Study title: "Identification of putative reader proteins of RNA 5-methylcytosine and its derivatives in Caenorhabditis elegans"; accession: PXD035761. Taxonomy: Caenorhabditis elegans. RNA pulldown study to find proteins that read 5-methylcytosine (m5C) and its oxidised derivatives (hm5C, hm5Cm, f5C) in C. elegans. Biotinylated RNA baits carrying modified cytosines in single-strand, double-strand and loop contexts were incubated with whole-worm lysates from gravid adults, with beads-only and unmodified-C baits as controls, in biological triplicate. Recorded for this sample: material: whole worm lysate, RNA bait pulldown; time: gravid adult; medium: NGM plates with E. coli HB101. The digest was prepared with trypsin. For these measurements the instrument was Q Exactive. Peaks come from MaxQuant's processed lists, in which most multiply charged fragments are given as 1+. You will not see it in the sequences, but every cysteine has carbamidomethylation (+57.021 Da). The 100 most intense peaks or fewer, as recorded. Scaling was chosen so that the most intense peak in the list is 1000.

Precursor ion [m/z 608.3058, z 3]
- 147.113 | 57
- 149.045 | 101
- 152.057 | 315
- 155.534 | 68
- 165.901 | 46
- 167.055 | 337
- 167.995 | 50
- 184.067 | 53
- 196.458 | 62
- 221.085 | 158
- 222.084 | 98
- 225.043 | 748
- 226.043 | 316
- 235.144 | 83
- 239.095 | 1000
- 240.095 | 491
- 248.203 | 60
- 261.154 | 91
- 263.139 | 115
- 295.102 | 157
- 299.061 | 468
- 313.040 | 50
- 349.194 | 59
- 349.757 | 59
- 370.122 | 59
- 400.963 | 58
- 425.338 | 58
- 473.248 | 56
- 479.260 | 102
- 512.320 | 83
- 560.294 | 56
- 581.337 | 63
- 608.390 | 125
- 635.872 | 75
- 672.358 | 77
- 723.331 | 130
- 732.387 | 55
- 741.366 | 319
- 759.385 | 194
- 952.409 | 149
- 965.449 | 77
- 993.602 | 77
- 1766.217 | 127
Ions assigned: 147.113 y1 | 261.154 y2 | 479.260 y4 | 723.331 y6 | 965.449 y8 | 512.320 b4 | 672.358 b5 | 759.385 b6 | 741.366 b6-H2O
Match: RLIECSVELDEFANK (0.99)
Modifications: only the fixed ones
Theoretical neutral mass: 1821.8931 Da
Precursor error: +1.4 ppm
Intensity explained: 16%
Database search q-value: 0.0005
Precursor neutral mass: 1821.896 Da
Stretches of unproven order: R1-E4, E8-L9, D10-E11, F12-A13